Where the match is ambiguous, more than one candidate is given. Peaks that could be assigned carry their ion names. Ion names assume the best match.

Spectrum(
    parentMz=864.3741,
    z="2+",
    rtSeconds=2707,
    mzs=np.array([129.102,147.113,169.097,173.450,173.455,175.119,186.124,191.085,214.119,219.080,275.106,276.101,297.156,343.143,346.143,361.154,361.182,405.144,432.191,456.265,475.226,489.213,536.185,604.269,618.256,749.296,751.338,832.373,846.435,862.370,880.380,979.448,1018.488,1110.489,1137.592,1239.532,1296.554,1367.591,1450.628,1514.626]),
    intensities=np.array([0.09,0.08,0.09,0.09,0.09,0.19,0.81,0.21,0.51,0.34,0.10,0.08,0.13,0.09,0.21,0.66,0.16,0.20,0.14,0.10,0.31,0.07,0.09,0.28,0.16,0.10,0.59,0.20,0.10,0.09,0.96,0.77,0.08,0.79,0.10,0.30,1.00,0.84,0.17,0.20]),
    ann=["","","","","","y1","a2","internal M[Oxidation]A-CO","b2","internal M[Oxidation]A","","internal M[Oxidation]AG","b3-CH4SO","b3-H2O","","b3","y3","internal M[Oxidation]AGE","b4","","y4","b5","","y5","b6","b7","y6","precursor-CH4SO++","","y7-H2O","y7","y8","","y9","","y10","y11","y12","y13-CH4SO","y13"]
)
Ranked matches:
#1 NVM[Oxidation]AGEMVEFENGER, probability 99%
PTMs: oxidation on M3; Calculated mass: 1726.7291 Da; Bond coverage: 12 of 14; From protein: ATP synthase subunit alpha (atpA, A0AA86AK57); Position in protein: 48-62; Organism: Sulfurospirillum multivorans; Residues the ladder does not order: N1-V2, G13-E14

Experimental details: Organisms in this study: Sulfurospirillum multivorans and Sulfurospirillum cavolei NBRC 109482. Sample details: material: cells; extract: crude extract, short SDS gel cleanup. Protease for the digest: trypsin. Mass spectrometer: Orbitrap Fusion. Fragmentation method: HCD.